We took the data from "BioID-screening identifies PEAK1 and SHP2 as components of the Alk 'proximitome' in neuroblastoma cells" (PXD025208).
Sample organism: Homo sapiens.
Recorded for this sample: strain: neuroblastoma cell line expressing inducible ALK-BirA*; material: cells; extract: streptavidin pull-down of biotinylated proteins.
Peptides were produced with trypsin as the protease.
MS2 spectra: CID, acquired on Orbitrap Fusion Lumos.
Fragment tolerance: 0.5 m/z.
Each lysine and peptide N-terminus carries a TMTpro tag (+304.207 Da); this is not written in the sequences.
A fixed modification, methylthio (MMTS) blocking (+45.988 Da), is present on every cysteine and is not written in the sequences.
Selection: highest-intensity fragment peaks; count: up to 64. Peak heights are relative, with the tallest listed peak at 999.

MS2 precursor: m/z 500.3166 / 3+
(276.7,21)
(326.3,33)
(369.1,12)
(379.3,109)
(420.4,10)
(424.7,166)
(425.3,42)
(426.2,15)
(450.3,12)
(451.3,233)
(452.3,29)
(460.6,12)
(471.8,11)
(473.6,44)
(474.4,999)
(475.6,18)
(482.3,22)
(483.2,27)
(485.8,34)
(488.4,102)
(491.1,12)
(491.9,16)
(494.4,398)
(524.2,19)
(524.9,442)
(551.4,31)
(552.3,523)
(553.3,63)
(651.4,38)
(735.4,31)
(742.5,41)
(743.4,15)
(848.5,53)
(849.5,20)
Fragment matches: y1 +K at 451.3 | y2 +T at 552.3 | y2++ at 276.7 | y3 +V at 651.4 | y3++ at 326.3 | b4 at 735.4 | b5 +L at 848.5 | b5++ at 424.7 | b6++ +V at 474.4 | b7++ +T at 524.9 | prec-H2O+++ at 494.4 | y1 isotope at 452.3 | y2 isotope at 553.3 | b5 isotope at 849.5
Interpretation: TVTELVTK
Estimated confidence: 95%
Runners-up: -
Molecular formula: C55[13C]14H121N11[15N]4O20 | Monoisotopic mass: 1497.9263 Da | Bonds covered: 4 of 7 | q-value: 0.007 | Source protein: pre-rRNA 2'-O-ribose RNA methyltransferase FTSJ3 (FTSJ3, Q8IY81) | Protein positions: 226-233 | Residues whose order the peaks leave open: T1-E4